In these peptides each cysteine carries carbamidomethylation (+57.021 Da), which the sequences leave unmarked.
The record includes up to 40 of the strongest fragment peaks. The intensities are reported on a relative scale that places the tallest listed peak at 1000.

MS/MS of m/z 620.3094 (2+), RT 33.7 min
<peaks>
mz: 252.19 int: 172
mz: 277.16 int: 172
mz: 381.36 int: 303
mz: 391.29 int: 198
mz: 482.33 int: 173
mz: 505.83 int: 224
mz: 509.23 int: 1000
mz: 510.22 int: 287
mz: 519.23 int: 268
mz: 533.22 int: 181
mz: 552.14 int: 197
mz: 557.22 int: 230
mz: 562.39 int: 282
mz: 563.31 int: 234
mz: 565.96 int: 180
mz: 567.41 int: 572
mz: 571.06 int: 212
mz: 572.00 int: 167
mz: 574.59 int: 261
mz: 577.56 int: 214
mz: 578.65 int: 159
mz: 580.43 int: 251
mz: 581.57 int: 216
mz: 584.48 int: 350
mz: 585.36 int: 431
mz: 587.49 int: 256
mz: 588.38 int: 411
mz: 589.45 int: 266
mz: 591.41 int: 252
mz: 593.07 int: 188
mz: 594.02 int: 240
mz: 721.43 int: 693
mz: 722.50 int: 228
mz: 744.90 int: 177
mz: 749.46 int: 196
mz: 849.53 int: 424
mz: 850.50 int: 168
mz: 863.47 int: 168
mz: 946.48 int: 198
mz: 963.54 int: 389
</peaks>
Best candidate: M[Oxidation]ENQVLQEAR[Label:13C(6)] - 99%
Mods: oxidation on M1 and a heavy SILAC label on R10
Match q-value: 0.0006
Source protein: Brefeldin A-inhibited guanine nucleotide-exchange protein 2 (ARFGEF2, Q9Y6D5)
Position in protein: 197-206
Taxon: Homo sapiens
Order not shown by the fragments: M1-E2, V5-L6, A9-R10
Peak assignments: 252.19 = y2, 277.16 = b2, 381.36 = y3, 391.29 = b3, 482.33 = y8(2+), 509.23 = y4, 510.22 = y4 13C, 519.23 = b4, 721.43 = y6, 722.50 = y6 13C, 849.53 = y7, 850.50 = y7 13C, 946.48 = y8-NH3, 963.54 = y8

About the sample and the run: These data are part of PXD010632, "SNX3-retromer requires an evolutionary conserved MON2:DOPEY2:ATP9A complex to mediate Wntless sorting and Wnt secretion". The origin of the sample is Homo sapiens. Conditions of this sample: strain: RPE-1; material: cell lysate; extract: GFP nanotrap immunoprecipitation; silac channels: GFP (light), GFP-SNX3 (medium), GFP-SNX12 (heavy). Protease: trypsin. For these measurements the instrument was LTQ Orbitrap Velos and fragmentation was done by CID. Fragment m/z values are accurate only to about 0.5.